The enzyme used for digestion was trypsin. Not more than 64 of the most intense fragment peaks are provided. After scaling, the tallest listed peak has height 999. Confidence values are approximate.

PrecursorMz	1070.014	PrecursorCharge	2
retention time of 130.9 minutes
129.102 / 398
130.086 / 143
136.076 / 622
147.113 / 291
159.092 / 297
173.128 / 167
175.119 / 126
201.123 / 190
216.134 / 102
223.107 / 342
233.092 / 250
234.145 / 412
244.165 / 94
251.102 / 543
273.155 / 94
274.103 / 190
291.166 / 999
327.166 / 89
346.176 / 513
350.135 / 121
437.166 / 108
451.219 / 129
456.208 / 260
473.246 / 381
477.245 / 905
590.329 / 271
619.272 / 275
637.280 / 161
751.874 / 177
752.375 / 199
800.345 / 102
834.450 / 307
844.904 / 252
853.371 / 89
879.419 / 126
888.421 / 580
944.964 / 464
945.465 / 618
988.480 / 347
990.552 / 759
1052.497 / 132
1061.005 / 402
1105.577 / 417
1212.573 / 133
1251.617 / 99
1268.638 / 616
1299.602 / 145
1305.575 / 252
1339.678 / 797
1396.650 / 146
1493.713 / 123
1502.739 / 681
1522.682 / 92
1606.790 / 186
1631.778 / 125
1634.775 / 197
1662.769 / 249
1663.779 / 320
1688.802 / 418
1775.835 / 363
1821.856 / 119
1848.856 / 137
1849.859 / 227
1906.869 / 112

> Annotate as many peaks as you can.
y1-H2O 129.102; y1-NH3 130.086; imm. Y 136.076; y1 147.113; imm. W 159.092; internal SL-CO 173.128; internal SL 201.123; y2-H2O 216.134; a2 223.107; b2-H2O 233.092; y2 234.145; b2 251.102; y3-H2O 273.155; internal SGE 274.103; y3 291.166; b3-H2O 346.176; internal GEY 350.135; internal SGEY 437.166; b4 451.219; y4 477.245; y5 590.329; b6-H2O 619.272; b6 637.280; y12 2+ 751.874; y12 2+ isotope 752.375; b7 800.345; y7 834.450; y14 2+ 844.904; b8-H2O 853.371; y15-H2O 2+ 879.419; y15 2+ 888.421; y16 2+ 944.964; y16 2+ isotope 945.465; y17 2+ 988.480; y8 990.552; parent-H2O 2+ 1061.005; y9 1105.577; y10-NH3 1251.617; y10 1268.638; b11 1305.575; y11 1339.678; y12 1502.739; y13 1631.778; a14 1634.775; b14 1662.769; b14 isotope 1663.779; y14 1688.802; y15 1775.835; b15 1848.856; b15 isotope 1849.859

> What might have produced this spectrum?
YSLSGEYAYDRPFLWGSK 0.99

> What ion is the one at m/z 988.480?
m/z: 988.480 | Ion: y17 2+ | Description: the last 17 residues (SLSGEYAYDRPFLWGSK), charge 2+